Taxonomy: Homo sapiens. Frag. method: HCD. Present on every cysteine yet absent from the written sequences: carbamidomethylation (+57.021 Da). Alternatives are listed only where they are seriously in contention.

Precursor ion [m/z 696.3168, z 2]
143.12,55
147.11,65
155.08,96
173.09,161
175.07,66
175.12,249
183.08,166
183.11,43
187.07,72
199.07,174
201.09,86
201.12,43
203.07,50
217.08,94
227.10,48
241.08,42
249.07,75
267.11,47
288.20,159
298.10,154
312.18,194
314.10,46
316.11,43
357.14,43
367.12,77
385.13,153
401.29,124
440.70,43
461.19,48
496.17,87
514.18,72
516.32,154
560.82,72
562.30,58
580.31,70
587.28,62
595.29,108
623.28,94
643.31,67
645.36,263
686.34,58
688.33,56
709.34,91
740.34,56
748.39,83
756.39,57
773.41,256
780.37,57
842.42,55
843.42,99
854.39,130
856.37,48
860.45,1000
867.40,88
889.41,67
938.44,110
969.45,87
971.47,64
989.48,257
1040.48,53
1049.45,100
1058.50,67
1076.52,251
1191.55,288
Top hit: EADSESQEDIIR 99%
Molecular formula: C55H90N16O26 | Precursor mass error: -1.6 ppm | Organism: Homo sapiens | Neutral mass: 1390.619 Da | Residues whose order the peaks leave open: E1-A2
Peaks accounted for:
143.12,55 = unknown
147.11,65 = unknown
155.08,96 = unknown
173.09,161 = a2
175.07,66 = internal-DS-CO
175.12,249 = y1
183.08,166 = b2-H2O
183.11,43 = unknown
187.07,72 = internal-AD
199.07,174 = internal-SE-H2O
201.09,86 = b2
201.12,43 = unknown
203.07,50 = internal-DS
217.08,94 = internal-SE
227.10,48 = unknown
241.08,42 = unknown
249.07,75 = unknown
267.11,47 = unknown
288.20,159 = y2
298.10,154 = b3-H2O
312.18,194 = unknown
314.10,46 = unknown
316.11,43 = b3
357.14,43 = unknown
367.12,77 = unknown
385.13,153 = b4-H2O
401.29,124 = y3
440.70,43 = unknown
461.19,48 = unknown
496.17,87 = unknown
514.18,72 = b5-H2O
516.32,154 = y4
560.82,72 = unknown
562.30,58 = unknown
580.31,70 = unknown
587.28,62 = y10-H2O++
595.29,108 = unknown
623.28,94 = y11-NH3++
643.31,67 = unknown
645.36,263 = y5
686.34,58 = unknown
688.33,56 = unknown
709.34,91 = unknown
740.34,56 = unknown
748.39,83 = unknown
756.39,57 = y6-NH3
773.41,256 = y6
780.37,57 = unknown
842.42,55 = unknown
843.42,99 = y7-NH3
854.39,130 = unknown
856.37,48 = unknown
860.45,1000 = y7
867.40,88 = unknown
889.41,67 = unknown
938.44,110 = unknown
969.45,87 = unknown
971.47,64 = y8-H2O
989.48,257 = y8
1040.48,53 = unknown
1049.45,100 = unknown
1058.50,67 = y9-H2O
1076.52,251 = y9
1191.55,288 = y10